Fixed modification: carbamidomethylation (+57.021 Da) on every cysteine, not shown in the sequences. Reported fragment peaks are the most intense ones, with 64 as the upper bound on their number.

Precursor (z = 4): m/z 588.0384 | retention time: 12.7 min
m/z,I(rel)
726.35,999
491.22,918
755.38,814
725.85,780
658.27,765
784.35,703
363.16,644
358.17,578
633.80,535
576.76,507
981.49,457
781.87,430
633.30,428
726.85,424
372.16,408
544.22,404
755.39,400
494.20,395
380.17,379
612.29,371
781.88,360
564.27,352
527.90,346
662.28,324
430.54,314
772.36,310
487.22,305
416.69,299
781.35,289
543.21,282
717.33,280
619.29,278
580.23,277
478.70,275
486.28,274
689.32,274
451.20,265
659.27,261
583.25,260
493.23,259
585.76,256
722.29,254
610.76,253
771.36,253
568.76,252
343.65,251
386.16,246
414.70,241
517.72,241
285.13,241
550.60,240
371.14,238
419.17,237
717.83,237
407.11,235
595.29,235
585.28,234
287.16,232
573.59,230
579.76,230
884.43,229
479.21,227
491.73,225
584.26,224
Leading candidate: K(+114.04)HDYLQGQIGNPEGPDKPNK (high)
Molecular formula: C101H157N31O34
Theoretical neutral mass: 2348.1509 Da
Precursor error: -11.2 ppm
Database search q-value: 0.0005
Protein match: fructose-bisphosphate aldolase (alc, Q42729)
Residues: 304-323
Residues the ladder does not order: K1-H2, D3-Y4, G10-N11, G14-D16, P18-K20
Labelled peaks:
* 358.17 = y3
* 363.16 = b2-NH3
* 380.17 = b2
* 386.16 = b5 2+
* 478.70 = b7 2+
* 486.28 = y4
* 576.76 = y11 2+
* 633.80 = y12 2+
* 658.27 = b4
* 659.27 = b4 isotope
* 726.35 = y14 2+
* 755.38 = y7
* 771.36 = b5
* 884.43 = y8
* 981.49 = y9

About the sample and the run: organism=Euglena gracilis. The sample: strain: NIES-48; material: cells; treatment: anaerobic (sealed, dark, no shaking, 2 days); medium: nitrogen-free modified Cramer-Myers medium pH 3.5; extract: K-epsilon-GG ubiquitin remnant peptide enrichment; method: timsTOF HT, 60 min gradient, DDA. The peptides result from digestion with trypsin. The fragment scans are low resolution (about ±0.5 m/z).